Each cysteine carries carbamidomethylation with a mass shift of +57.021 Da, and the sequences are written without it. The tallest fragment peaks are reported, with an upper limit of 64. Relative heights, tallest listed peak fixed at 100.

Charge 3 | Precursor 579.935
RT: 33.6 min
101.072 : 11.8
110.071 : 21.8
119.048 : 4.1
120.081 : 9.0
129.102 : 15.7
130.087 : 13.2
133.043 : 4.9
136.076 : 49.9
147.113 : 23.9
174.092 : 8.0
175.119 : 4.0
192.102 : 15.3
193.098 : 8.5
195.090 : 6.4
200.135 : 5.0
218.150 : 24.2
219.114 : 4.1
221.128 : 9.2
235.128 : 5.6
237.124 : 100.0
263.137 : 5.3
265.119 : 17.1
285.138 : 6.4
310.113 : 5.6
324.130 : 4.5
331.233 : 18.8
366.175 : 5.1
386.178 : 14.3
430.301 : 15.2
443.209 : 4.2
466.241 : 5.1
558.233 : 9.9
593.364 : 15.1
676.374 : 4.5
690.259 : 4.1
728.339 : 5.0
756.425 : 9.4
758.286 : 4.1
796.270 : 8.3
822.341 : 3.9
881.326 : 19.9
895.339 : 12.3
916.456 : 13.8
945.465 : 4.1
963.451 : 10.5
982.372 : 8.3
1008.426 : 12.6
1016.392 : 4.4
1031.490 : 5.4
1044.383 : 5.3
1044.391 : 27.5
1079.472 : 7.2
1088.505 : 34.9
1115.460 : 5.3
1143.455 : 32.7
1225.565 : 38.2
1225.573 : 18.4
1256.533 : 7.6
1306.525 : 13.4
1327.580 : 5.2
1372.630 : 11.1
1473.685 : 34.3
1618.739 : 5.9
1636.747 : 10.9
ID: TYTFHGDCYYVLAK
Confidence in the match: 99%
Calculated mass: 1736.7868 Da | Intensity explained: 61% | Source protein: Mucin-2 (MUC2, Q02817) | Species: Homo sapiens | Neutral mass: 1736.783 Da | Residues the ladder does not order: none
Peak labels: {"237.124": "a_2", "136.076": "Y immonium", "1225.565": "y_10", "1088.505": "y_9", "1473.685": "y_12", "218.150": "y_2", "147.113": "y_1", "110.071": "H immonium", "331.233": "y_3", "265.119": "b_2", "129.102": "y_1-H2O", "430.301": "y_4", "593.364": "y_5", "916.456": "y_7", "130.087": "y_1-NH3", "1372.630": "y_11", "1636.747": "y_13", "756.425": "y_6", "120.081": "F immonium", "982.372": "b_8", "1618.739": "y_13-H2O", "310.113": "internal HGD", "1031.490": "y_8", "263.137": "internal YV", "728.339": "y_12-H2O^2", "133.043": "C(cam) immonium", "822.341": "b_7"}

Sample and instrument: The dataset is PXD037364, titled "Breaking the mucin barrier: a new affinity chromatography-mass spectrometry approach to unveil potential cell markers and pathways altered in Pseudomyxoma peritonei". Species listed for the study: Homo sapiens and Trypanosoma cruzi cruzi. The study develops an affinity chromatography protocol to deplete glycoproteins, albumin and immunoglobulins from mucinous pseudomyxoma peritonei tumours so that their proteome can be measured. Soft and hard mucin samples from low- and high-grade tumours were compared with control appendix and normal colon tissue by SWATH label-free quantification. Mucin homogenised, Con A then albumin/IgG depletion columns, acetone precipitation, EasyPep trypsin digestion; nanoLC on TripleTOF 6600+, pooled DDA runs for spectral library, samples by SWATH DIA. Digestion was done with trypsin. The experiment used TripleTOF 6600 as its mass spectrometer.